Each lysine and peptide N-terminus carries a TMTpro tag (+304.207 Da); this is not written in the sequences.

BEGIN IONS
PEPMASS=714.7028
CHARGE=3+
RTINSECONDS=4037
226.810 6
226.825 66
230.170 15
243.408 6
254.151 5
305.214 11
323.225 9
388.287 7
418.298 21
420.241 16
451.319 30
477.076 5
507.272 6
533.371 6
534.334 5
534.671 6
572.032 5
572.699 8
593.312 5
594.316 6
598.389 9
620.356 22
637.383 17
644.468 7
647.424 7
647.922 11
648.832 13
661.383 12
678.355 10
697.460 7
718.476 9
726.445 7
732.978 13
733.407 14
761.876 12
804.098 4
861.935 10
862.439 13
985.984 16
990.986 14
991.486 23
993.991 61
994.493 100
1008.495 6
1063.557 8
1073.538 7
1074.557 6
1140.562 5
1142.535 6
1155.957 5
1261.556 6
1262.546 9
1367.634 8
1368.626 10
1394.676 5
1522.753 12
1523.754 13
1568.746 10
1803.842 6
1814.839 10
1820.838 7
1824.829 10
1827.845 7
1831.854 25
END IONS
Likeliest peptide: DSLPEGVYNDQFK plus a sodium ion in place of a proton (+21.982 Da), site not determined
Confidence in the match: 90%
Measured neutral mass: 2141.087 Da
What each peak is: {"451.319": "y1", "620.356": "b3", "420.241": "b1", "1523.754": "y10 isotope", "648.832": "y8²⁺", "862.439": "y12²⁺ isotope", "761.876": "y10²⁺", "1522.753": "y10", "305.214": "cleaved tag", "861.935": "y12²⁺", "598.389": "y2", "726.445": "y3", "507.272": "b2", "1140.562": "y6"}

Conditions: Enzyme used for proteolysis: trypsin. Which instrument? Orbitrap Fusion Lumos.